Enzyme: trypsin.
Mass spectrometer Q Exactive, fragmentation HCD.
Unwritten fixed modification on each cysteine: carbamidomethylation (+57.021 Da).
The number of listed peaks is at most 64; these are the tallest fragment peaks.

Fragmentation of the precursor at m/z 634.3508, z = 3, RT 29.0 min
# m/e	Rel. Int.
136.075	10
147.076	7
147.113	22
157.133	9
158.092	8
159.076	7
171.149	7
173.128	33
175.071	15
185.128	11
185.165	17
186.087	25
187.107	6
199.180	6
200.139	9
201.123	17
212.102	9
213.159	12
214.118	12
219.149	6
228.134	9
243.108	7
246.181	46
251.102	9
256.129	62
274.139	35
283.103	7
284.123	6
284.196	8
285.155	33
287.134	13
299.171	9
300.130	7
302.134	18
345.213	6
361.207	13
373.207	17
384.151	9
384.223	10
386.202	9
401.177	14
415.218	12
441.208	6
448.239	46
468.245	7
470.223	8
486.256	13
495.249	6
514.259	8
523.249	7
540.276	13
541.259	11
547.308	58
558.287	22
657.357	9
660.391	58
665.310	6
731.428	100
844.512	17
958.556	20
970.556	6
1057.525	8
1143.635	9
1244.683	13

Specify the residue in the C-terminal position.
Lysine [K].

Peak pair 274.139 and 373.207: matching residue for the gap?
The spacing comes out at 99.068. That corresponds to valine (V), residue mass 99.068.

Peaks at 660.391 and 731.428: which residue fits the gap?
A gap of 71.037 fits alanine (A), residue mass 71.037.

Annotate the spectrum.
ion	m/z
y1	147.113
y2	246.181
y3	361.207
y4	448.239
y5	547.308
y6	660.391
y7	731.428
y8	844.512
y9	958.556
y11	1143.635
y12	1244.683
b2	175.071
b3	274.139
b4	373.207
b6	558.287
b7	657.357
b11	1057.525
b3-18	256.129
b5-17	470.223
b6-18	540.276
b6-17	541.259
a2	147.076
a4	345.213
internal LA-28	157.133
internal NA-28	158.092
internal TG	159.076
internal VT-28	173.128
internal LA	185.128
internal IV-28	185.165
internal NA	186.087
internal SV	187.107
internal NL-28	200.139
internal VT	201.123
internal IV	213.159
internal VN	214.118
internal NL	228.134
internal QN	243.108
internal VSD-18	284.123
internal AIV	284.196
internal VNA	285.155
internal TGQ	287.134
internal NLA	299.171
internal GQN	300.130
internal VSD	302.134
internal VVNA	384.223
internal NAVT	386.202
internal TGQN	401.177
internal IVSD	415.218

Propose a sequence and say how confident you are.
1. SSVVNAVTGQNLAIVSDVK - high